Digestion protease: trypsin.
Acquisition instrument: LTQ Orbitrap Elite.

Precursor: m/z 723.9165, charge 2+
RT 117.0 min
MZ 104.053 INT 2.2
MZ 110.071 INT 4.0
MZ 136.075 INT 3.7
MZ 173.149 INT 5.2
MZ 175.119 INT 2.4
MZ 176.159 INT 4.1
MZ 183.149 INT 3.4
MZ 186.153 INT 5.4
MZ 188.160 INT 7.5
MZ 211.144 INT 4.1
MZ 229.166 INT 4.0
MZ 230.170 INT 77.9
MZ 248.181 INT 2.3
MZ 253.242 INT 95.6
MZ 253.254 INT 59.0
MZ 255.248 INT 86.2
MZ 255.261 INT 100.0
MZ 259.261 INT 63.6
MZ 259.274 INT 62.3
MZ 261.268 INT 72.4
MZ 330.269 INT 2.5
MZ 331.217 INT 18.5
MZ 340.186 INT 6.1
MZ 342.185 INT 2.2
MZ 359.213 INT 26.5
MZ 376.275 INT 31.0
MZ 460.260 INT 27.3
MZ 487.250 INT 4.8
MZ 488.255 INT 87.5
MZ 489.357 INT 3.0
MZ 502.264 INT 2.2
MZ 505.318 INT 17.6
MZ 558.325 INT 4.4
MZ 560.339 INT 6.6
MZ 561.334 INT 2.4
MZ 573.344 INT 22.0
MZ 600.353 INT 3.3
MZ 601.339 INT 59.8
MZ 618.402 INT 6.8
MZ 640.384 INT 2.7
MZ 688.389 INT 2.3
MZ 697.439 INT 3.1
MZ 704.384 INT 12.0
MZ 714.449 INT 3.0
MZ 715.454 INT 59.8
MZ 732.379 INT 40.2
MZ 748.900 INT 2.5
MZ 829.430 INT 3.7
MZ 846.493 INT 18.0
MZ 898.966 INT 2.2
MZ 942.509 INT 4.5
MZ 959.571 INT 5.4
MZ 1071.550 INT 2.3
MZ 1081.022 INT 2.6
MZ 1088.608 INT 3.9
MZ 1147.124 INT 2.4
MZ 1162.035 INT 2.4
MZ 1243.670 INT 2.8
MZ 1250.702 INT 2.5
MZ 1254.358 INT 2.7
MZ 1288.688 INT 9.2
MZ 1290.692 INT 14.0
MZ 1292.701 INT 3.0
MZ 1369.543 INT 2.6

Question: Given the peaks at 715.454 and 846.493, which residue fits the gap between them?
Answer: With a residue mass of 131.040, methionine (M) matches the gap of 131.039.

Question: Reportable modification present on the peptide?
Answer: Yes, the peptide bears a TMT 6/10/11-plex tag on the N-terminus and a TMT 6/10/11-plex tag on K8.

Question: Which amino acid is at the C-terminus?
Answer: Lysine [K].

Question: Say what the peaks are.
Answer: 376.275 y1 | 505.318 y2 | 618.402 y3 | 715.454 y4 | 846.493 y5 | 959.571 y6 | 359.213 b1 | 488.255 b2 | 601.339 b3 | 732.379 b4 | 829.430 b5 | 942.509 b6 | 1071.550 b7 | 697.439 y4-18 | 331.217 a1 | 460.260 a2 | 573.344 a3 | 704.384 a4 | 340.186 int PLE | 342.185 int IMP | 104.053 imm(M) | 230.170 intact tag

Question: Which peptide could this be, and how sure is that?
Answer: [TMT6plex]-EEIMPLEK[TMT6plex]
Match probability: 0.99
Next best: nothing close

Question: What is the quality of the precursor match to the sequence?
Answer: That is an error of -1.5 ppm, since the calculated m/z is 723.9176.